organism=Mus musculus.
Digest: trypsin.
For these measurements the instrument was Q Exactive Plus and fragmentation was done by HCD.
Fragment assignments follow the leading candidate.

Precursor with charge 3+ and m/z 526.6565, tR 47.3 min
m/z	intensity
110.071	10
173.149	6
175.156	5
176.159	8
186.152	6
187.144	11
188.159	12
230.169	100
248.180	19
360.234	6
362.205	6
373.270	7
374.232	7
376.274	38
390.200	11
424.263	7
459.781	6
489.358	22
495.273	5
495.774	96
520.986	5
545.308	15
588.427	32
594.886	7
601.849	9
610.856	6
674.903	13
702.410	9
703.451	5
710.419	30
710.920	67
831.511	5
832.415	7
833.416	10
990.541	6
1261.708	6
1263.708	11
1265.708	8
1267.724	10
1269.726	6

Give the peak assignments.
376.274	y1
489.358	y2
588.427	y3
703.451	y4
831.511	y5
594.886	y6++
390.200	b1
374.232	b2++
990.541	b4
495.774	b4++
545.308	b5++
601.849	b6++
362.205	a1
520.986	parent-NH3+++
230.169	whole tag

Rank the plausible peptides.
[TMT6plex]-C[Carbamidomethyl]K[TMT6plex]QDVLK[TMT6plex] 99%